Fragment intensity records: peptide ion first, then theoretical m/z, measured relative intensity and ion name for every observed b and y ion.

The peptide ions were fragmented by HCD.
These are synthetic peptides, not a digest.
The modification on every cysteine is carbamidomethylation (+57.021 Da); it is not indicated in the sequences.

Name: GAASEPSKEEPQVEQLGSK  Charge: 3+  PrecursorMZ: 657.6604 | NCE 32
129.066 (2544) = b2
147.113 (1863) = y1
200.103 (1774) = b3
234.145 (757) = y2
287.135 (4019) = b4
291.166 (2542) = y3
404.250 (1943) = y4
416.178 (1171) = b5
493.269 (4392) = y9(2+)
532.309 (1731) = y5
661.352 (4158) = y6
686.359 (1719) = y12(2+)
729.875 (1132) = y13(2+)
760.420 (3989) = y7
778.402 (10000) = y14(2+)
842.923 (1733) = y15(2+)
857.400 (933) = b9
869.418 (598) = b17(2+)
886.439 (1345) = y16(2+)
888.479 (1189) = y8
921.958 (802) = y17(2+)
985.531 (5732) = y9
1114.574 (1377) = y10
1243.616 (1390) = y11

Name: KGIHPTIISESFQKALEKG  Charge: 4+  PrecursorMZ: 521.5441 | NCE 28
204.134 (1058) = y2
218.637 (132) = b4(2+)
299.208 (214) = b3
317.687 (1048) = b6(2+)
323.200 (139) = y6(2+)
333.177 (297) = y3
374.229 (399) = b7(2+)
430.771 (341) = b8(2+)
436.267 (2993) = b4
446.242 (1065) = y12(3+)
460.764 (152) = y8(2+)
474.287 (335) = b9(2+)
504.280 (993) = y9(2+)
517.298 (10000) = y5
538.809 (431) = b10(2+)
549.970 (2976) = y15(3+)
568.801 (396) = y10(2+)
582.325 (592) = b11(2+)
595.656 (316) = y16(3+)
612.317 (2450) = y11(2+)
633.351 (282) = y17(3+)
634.367 (412) = b6
645.393 (943) = y6
652.358 (1564) = y18(3+)
668.859 (2588) = y12(2+)
719.888 (267) = b13(2+)
725.401 (1793) = y13(2+)
747.451 (501) = b7
773.452 (216) = y7
775.925 (565) = y14(2+)
819.454 (319) = b15(2+)
824.451 (506) = y15(2+)
860.535 (286) = b8
875.996 (259) = b16(2+)
1223.627 (215) = y11

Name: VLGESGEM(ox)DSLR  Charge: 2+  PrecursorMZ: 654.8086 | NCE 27
175.119 (444) = y1
213.160 (3958) = b2
270.181 (1101) = b3
288.203 (171) = y2
375.235 (550) = y3
383.674 (51) = y6(2+)
399.224 (858) = b4
412.184 (79) = y7(2+)
455.700 (1313) = y8(2+)
486.256 (201) = b5
490.262 (370) = y4
520.222 (243) = y9(2+)
543.277 (48) = b6
548.732 (1744) = y10(2+)
605.274 (2732) = y11(2+)
637.297 (781) = y5
672.320 (104) = b7
766.340 (511) = y6
819.355 (63) = b8
823.361 (2467) = y7
910.393 (4634) = y8
934.382 (97) = b9
1021.414 (109) = b10
1039.436 (899) = y9
1096.458 (10000) = y10
1209.542 (540) = y11

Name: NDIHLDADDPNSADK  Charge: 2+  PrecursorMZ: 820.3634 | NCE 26
147.113 (742) = y1
230.077 (1696) = b2
262.140 (862) = y2
333.177 (790) = y3
343.161 (1526) = b3
420.209 (822) = y4
480.220 (4207) = b4
593.304 (3440) = b5
631.305 (10000) = y6
649.286 (8887) = y12(2+)
705.828 (6387) = y13(2+)
708.331 (1545) = b6
746.332 (1738) = y7
763.342 (677) = y14(2+)
779.368 (854) = b7
861.358 (671) = y8
894.395 (1331) = b8
932.396 (1937) = y9
1009.422 (5938) = b9
1047.422 (5947) = y10
1160.507 (5195) = y11
1220.518 (387) = b11
1297.566 (3010) = y12
1307.550 (447) = b12
1378.587 (454) = b13
1493.614 (941) = b14

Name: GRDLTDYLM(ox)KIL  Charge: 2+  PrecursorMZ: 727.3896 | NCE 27
132.102 (45) = y1
214.130 (136) = b2
245.186 (611) = y2
329.157 (197) = b3
373.281 (977) = y3
411.193 (210) = b7(2+)
442.241 (174) = b4
467.735 (455) = b8(2+)
520.316 (350) = y4
541.253 (567) = b9(2+)
543.289 (257) = b5
605.300 (1340) = b10(2+)
620.828 (679) = y10(2+)
633.400 (105) = y5
658.315 (1748) = b6
661.842 (10000) = b11(2+)
796.464 (396) = y6
821.379 (910) = b7
911.491 (36) = y7
934.463 (2288) = b8
1012.538 (37) = y8
1081.498 (2815) = b9
1125.622 (37) = y9
1209.593 (931) = b10
1240.649 (36) = y10

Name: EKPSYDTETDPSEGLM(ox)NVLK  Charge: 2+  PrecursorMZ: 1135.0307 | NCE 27
147.113 (339) = y1
260.197 (742) = y2
359.265 (233) = y3
442.230 (163) = b4
473.308 (367) = y4
605.293 (323) = b5
620.344 (233) = y5
720.320 (946) = b6
790.449 (674) = y7
821.368 (212) = b7
919.492 (216) = y8
950.410 (384) = b8
955.902 (347) = b17(2+)
1005.436 (387) = b18(2+)
1006.462 (6514) = y18(2+)
1051.458 (361) = b9
1061.978 (429) = b19(2+)
1070.509 (468) = y19(2+)
1103.577 (10000) = y10
1166.485 (3284) = b10
1218.604 (554) = y11
1319.651 (1065) = y12
1448.694 (291) = y13
1479.612 (206) = b13
1549.741 (851) = y14
1664.768 (406) = y15